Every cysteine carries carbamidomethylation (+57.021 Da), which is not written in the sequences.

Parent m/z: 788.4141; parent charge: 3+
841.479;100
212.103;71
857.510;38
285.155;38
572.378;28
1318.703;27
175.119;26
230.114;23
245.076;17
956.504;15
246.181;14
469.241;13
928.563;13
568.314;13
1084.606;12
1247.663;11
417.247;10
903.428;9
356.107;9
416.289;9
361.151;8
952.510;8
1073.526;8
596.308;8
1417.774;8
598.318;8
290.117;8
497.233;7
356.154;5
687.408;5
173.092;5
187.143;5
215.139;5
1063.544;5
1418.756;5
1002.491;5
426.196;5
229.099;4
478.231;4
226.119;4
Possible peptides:
  ATGMVGSQTLVAYKDPGN[Deamidated]GVAVVK	0.98
Chemical formula: C103H171N27O34S; Explained intensity: 61%; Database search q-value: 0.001; Residues the ladder does not order: A1-T2, G6-L10, P16-G17, G19-V20, A21-V22, V23-K24
Ion assignments:
841.479;100 = y9
212.103;71 = b3-H2O
857.510;38 = ?
285.155;38 = ?
572.378;28 = y6
1318.703;27 = y13
175.119;26 = ?
230.114;23 = b3
245.076;17 = ?
956.504;15 = y10
246.181;14 = y2
469.241;13 = ?
928.563;13 = ?
568.314;13 = ?
1084.606;12 = y11
1247.663;11 = y12
417.247;10 = ?
903.428;9 = ?
356.107;9 = ?
416.289;9 = y4
361.151;8 = b4
952.510;8 = y19²⁺
1073.526;8 = ?
596.308;8 = ?
1417.774;8 = y14
598.318;8 = ?
290.117;8 = internal TGM
497.233;7 = internal PGN[Deamidated]GVA
356.154;5 = ?
687.408;5 = y7
173.092;5 = b2
187.143;5 = internal TL-CO
215.139;5 = internal TL
1063.544;5 = ?
1418.756;5 = ?
1002.491;5 = ?
426.196;5 = internal PGN[Deamidated]GV
229.099;4 = ?
478.231;4 = internal AYKD
226.119;4 = ?

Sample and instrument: Sample species: Arabidopsis thaliana. The sample: strain: Col-0; material: roots; treatment: naphthyl acetic acid; dose: 5 µM; time: 3 days after treatment (17 days growth); medium: 0.3x Murashige and Skoog, 1% sucrose, liquid; extract: anti-GFP co-immunoprecipitation of crosslinked microsomes. Digest: trypsin. MS/MS acquired on Q Exactive.